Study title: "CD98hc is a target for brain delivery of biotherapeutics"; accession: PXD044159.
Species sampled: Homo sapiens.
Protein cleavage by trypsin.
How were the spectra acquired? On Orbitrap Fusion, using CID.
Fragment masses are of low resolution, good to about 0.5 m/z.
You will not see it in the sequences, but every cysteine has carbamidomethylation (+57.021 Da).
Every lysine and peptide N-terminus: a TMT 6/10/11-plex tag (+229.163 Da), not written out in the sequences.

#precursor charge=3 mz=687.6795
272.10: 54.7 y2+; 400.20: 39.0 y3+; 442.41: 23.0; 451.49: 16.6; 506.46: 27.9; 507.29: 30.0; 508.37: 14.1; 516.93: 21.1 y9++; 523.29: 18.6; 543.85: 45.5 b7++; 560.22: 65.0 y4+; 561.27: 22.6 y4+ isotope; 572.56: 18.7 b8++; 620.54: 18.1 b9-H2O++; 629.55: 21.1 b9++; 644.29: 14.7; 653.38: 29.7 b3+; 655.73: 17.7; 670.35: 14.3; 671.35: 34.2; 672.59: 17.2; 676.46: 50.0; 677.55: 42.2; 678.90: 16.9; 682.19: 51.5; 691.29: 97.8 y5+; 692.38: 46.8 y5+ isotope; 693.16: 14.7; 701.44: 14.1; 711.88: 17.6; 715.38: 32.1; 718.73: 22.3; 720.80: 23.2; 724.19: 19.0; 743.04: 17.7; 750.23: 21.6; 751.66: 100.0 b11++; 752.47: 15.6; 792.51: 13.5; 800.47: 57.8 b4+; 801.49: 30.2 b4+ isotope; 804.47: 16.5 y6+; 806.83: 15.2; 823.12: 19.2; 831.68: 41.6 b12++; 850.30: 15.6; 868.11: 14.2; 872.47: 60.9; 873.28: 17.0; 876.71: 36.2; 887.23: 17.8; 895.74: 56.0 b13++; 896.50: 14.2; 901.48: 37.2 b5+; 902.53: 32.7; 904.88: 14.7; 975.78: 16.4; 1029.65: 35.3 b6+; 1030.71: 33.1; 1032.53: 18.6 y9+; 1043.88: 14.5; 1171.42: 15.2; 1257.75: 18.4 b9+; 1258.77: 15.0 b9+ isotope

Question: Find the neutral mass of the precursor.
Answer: Multiplying (m/z − 1.00728) by 3 gives a neutral mass of 2060.017 Da.

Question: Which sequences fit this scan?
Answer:
1) LYFFTQGGNLMCQPR | 0.99

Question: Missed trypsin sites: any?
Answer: None present.

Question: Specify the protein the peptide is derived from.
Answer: DCC-interacting protein 13-beta (APPL2, Q8NEU8), residues 300 to 314.

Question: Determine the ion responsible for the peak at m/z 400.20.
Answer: The peak at m/z 400.20 is assigned to y3+, which represents the last 3 residues (QPR), charge 1+.